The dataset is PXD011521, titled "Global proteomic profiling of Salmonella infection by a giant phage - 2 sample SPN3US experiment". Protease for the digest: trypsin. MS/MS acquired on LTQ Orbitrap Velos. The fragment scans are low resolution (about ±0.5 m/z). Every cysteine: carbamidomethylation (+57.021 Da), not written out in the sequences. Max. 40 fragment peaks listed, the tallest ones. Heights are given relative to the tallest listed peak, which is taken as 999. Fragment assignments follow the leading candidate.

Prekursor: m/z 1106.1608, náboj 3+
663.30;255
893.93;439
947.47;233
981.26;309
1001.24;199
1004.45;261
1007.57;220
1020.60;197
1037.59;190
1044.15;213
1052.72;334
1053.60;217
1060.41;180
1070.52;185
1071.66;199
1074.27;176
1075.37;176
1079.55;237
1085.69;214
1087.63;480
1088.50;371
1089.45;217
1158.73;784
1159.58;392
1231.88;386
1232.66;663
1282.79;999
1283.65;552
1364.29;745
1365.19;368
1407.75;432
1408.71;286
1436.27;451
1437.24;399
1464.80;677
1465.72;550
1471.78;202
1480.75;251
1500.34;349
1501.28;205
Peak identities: y(22)++ at 1282.79 | y(20)++ at 1158.73 | y(23)++ at 1364.29 | y(26)++ or b(27)++ at 1464.80 | y(25)++ at 1436.27 | y(15)++ at 893.93 | y(24)++ at 1407.75 | y(21)++ at 1231.88 | y(27)++ at 1500.34 | y(17)++ at 1007.57 | b(10)+ at 1001.24 | y(18)++ at 1071.66 | y(9)-NH3+ at 1020.60 | y(9)+ at 1037.59 | b(11)-H2O+ at 1070.52 | a(11)+ at 1060.41 | b(20)-H2O++ at 1074.27
Candidates:
1. STEAGGSYTFSSQNIYDEVKDTAN(+0.98)DVFDVR: 70%
Measured neutral mass: 3315.461 Da